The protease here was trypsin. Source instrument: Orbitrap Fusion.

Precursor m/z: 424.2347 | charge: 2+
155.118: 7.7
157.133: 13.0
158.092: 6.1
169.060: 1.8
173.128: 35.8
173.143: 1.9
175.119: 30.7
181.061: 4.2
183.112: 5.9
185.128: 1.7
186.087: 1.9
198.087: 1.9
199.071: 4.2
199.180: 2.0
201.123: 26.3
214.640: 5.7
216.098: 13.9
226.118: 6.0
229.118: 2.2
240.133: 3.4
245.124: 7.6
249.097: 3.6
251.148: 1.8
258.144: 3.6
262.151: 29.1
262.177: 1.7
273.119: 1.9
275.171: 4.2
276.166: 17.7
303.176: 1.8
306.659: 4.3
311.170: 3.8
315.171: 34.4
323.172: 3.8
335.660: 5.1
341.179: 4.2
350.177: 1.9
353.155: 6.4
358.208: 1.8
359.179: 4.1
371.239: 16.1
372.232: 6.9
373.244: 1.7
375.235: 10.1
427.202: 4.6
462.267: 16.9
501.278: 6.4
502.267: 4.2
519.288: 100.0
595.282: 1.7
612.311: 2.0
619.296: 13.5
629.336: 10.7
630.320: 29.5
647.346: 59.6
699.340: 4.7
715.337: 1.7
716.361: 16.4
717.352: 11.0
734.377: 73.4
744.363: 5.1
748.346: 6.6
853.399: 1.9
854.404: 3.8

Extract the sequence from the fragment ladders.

At charge 2+, a precursor m/z of 424.2347 gives a neutral mass of 846.455 Da.

We read the y series from the C-terminus, starting from water plus a proton (19.018):
y1 175.119: +156.101 = R
y2 262.151: +87.032 = S
y3 375.235: +113.084 = L/I
y4 462.267: +87.032 = S
y5 519.288: +57.021 = G
y6 647.346: +128.058 = Q
y7 734.377: +87.031 = S
From the last y ion up to MH+: 113.09 = L/I

The peptide assignment is LSQGSLSR, for which the calculated mass is 846.456 Da. Caveat: nothing in these steps tells L from I.

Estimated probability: 0.99
Peak assignments: y1-NH3 at 158.092 | a2 at 173.128 | y1 at 175.119 | b2-H2O at 183.112 | internal QG at 186.087 | internal SQ-H2O at 198.087 | b2 at 201.123 | internal SQ at 216.098 | internal GSL-H2O at 240.133 | y2-NH3 at 245.124 | internal GSL at 258.144 | y2 at 262.151 | internal SQG at 273.119 | b3-H2O at 311.170 | y6-H2O++ at 315.171 | y3-NH3 at 358.208 | y7-NH3++ at 359.179 | y3 at 375.235 | y4 at 462.267 | y5-H2O at 501.278 | y5-NH3 at 502.267 | y5 at 519.288 | y6-H2O at 629.336 | y6-NH3 at 630.320 | y6 at 647.346 | y7-H2O at 716.361 | y7-NH3 at 717.352 | y7 at 734.377